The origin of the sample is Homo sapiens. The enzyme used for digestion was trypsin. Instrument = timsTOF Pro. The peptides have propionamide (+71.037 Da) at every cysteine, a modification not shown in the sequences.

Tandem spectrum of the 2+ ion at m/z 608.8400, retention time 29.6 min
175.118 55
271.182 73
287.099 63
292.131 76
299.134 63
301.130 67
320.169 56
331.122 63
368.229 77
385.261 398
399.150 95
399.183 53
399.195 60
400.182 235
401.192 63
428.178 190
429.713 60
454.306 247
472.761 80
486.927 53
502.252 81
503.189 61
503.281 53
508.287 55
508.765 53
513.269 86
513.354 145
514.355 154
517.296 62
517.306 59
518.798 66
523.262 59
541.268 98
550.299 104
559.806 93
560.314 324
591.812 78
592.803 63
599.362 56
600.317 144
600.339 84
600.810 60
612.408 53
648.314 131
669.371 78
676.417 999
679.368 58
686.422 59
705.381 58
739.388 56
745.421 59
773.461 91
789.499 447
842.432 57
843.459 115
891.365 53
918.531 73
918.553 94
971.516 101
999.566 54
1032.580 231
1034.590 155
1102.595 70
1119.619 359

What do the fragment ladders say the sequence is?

The precursor's neutral mass is 1215.665 Da, given m/z 608.8400 and charge 2+.

Starting from water plus a proton (19.018), the y series reads from the C-terminus:
y1 175.118: +156.100 = R
y3 385.261: +210.143 = a gap that fits L/I + P (order open)
y4 513.354: +128.093 = K
y5 676.417: +163.063 = Y
y6 789.499: +113.082 = L/I
y7 918.531: +129.032 = E
y8 1032.580: +114.049 = N
y9 1119.619: +87.039 = S
Final y -> MH+: 97.05 = P

The b ions, taken from the N-terminus, build up from a proton (1.007):
b(n) 299.134: +298.127 = a stretch of undetermined residues
b(n) 428.178: +129.044 = E
b(n) 541.268: +113.090 = L/I

These steps get as far as PSNELYK[gap 210.143]R, leaving the gaps open. L stands for leucine or isoleucine, which have the same mass.

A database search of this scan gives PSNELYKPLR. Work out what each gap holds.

210.143 = PL (calculated 210.137)
The whole peptide comes to 1215.661 Da, against 1215.665 measured.

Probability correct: 99%
Peak annotations:
  175.118 y1 +R
  385.261 y3 +PL
  513.354 y4 +K
  676.417 y5 +Y
  789.499 y6 +L
  918.531 y7 +E
  1032.580 y8 +N
  1119.619 y9 +S
  560.314 y9 2+
  299.134 b3 +PSN
  428.178 b4 +E
  541.268 b5 +L
  368.229 y3-NH3
  508.287 y8-NH3 2+
  1102.595 y9-NH3
  513.269 b9-NH3 2+
  400.182 a4
  600.317 p-NH3 2+